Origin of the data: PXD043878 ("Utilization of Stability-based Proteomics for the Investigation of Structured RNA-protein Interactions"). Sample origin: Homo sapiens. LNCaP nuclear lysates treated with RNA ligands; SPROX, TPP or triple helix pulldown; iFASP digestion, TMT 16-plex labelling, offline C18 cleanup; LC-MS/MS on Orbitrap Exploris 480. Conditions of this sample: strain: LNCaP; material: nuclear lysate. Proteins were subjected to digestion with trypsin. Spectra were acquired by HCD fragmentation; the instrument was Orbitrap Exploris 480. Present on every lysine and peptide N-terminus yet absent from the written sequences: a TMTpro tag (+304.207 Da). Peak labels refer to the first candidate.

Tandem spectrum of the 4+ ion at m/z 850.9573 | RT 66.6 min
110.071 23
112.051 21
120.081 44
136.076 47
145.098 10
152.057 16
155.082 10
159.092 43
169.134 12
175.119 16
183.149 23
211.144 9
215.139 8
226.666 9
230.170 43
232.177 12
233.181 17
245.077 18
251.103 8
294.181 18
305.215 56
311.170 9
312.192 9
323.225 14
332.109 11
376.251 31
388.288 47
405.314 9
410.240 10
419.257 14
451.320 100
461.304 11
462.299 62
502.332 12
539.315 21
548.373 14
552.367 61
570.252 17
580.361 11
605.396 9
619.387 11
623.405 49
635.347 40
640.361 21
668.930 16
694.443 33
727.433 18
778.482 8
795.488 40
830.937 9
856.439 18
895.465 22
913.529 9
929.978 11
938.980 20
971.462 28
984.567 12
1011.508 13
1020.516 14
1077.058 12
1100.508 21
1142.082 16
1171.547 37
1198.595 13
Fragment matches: 451.320 y1; 552.367 y2; 623.405 y3; 694.443 y4; 795.488 y5; 376.251 b1; 539.315 b2; 640.361 b3; 856.439 b5; 971.462 b6; 1100.508 b7; 1171.547 b8; 895.465 b10++; 938.980 b11++; 1020.516 b12++; 1077.058 b13++; 1198.595 b15++; 605.396 y3-H2O; 929.978 b11-H2O++; 1011.508 b12-H2O++; 183.149 int PL-CO; 211.144 int PL; 215.139 int LT; 245.077 int ED; 251.103 int SY; 294.181 int PLT-H2O; 312.192 int PLT; 332.109 int SED; 619.387 int WK; 136.076 Y immonium; 159.092 W immonium; 305.215 intact tag
Potential peptides: {"AYTSEDEAWKSYLENPLTAATK": "99%"}
Mods: only the fixed ones; Intensity explained: 59%; Protein match: Grainyhead-like protein 2 homolog (GRHL2, Q6ISB3); Protein's organism: Homo sapiens